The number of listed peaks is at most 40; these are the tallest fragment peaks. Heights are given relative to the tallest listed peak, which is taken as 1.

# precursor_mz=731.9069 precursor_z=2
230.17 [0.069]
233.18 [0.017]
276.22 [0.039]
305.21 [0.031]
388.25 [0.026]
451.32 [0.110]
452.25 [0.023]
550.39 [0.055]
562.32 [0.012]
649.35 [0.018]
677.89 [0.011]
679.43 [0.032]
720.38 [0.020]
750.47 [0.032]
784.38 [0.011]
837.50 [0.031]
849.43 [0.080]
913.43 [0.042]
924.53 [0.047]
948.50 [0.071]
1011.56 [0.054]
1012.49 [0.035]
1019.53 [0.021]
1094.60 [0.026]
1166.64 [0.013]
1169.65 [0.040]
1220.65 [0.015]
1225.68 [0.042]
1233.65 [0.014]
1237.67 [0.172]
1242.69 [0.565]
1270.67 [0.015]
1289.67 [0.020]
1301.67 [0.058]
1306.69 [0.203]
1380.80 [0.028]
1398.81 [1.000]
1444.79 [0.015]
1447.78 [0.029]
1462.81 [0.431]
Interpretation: (+304.21)-M(+15.99)SSSAEVK(+304.21), probability 0.90
Precursor error: -0.1 ppm
Share of listed intensity explained: 32%
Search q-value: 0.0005
Source protein: Glutathione S-transferase kappa 1 (GSTK1, A0A9F2WMG5)
Residues: 110-117
Taxon: Python bivittatus
Ions assigned:
230.17 [0.069] [?]
233.18 [0.017] [?]
276.22 [0.039] [?]
305.21 [0.031] [whole tag]
388.25 [0.026] [?]
451.32 [0.110] [y(1)]
452.25 [0.023] [b(1)]
550.39 [0.055] [y(2)]
562.32 [0.012] [b(3)-CH4SO]
649.35 [0.018] [b(4)-CH4SO]
677.89 [0.011] [?]
679.43 [0.032] [y(3)]
720.38 [0.020] [b(5)-CH4SO]
750.47 [0.032] [y(4)]
784.38 [0.011] [b(5)]
837.50 [0.031] [y(5)]
849.43 [0.080] [b(6)-CH4SO]
913.43 [0.042] [b(6)]
924.53 [0.047] [y(6)]
948.50 [0.071] [b(7)-CH4SO]
1011.56 [0.054] [y(7)]
1012.49 [0.035] [b(7)]
1019.53 [0.021] [?]
1094.60 [0.026] [?]
1166.64 [0.013] [?]
1169.65 [0.040] [?]
1220.65 [0.015] [?]
1225.68 [0.042] [?]
1233.65 [0.014] [?]
1237.67 [0.172] [?]
1242.69 [0.565] [?]
1270.67 [0.015] [?]
1289.67 [0.020] [?]
1301.67 [0.058] [?]
1306.69 [0.203] [?]
1380.80 [0.028] [?]
1398.81 [1.000] [?]
1444.79 [0.015] [?]
1447.78 [0.029] [?]
1462.81 [0.431] [p]

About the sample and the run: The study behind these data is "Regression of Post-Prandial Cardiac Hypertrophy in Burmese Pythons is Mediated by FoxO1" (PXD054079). Source organism: Python bivittatus. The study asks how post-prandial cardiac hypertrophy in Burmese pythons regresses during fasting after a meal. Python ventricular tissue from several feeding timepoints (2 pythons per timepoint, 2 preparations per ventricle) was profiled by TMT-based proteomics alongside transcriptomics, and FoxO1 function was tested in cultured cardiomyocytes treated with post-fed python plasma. The peptides come from proteins digested with trypsin. The instrument used was Q Exactive HF-X. Multiply charged fragments may be listed at their singly charged m/z, since the data were charge-deconvoluted.